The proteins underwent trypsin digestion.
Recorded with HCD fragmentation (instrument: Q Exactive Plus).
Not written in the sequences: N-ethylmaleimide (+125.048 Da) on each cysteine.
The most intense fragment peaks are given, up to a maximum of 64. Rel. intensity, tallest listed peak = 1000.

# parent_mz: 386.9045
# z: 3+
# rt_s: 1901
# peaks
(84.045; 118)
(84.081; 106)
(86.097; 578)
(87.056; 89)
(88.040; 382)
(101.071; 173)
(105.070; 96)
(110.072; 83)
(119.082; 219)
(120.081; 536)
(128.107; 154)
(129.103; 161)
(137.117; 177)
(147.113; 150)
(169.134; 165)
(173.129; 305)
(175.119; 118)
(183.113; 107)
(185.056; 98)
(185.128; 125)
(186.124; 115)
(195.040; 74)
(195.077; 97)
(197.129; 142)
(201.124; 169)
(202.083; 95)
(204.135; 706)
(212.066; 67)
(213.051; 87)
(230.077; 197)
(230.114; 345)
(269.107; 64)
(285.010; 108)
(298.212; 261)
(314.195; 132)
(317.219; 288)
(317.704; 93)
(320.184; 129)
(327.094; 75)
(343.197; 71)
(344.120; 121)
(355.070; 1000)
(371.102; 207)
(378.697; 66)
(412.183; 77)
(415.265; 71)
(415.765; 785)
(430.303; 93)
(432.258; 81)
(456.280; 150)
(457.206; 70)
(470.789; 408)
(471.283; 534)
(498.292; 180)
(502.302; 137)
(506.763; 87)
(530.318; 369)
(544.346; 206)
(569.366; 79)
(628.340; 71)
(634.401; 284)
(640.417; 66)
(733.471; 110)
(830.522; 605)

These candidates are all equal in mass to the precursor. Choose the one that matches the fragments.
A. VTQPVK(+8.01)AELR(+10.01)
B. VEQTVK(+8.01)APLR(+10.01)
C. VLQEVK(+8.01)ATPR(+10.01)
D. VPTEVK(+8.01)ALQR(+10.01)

A, peptide VTQPVK(+8.01)AELR(+10.01). The counts of b and y ions that match are 10 for A, 3 for B, 2 for C and 3 for D.

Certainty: 99%
Ion assignments: Imm-E-18 (84.045); Imm-L/I (86.097); Imm-Q (101.071); a2 (173.129); b2-18 (183.113); y1 (185.128); b2 (201.124); y2 (298.212); y5(2+) (317.704); y7(2+) (415.765); y8-18(2+) (470.789); y8-17(2+) (471.283); y4 (498.292); y9(2+) (530.318); y5 (634.401); y6 (733.471); y7 (830.522)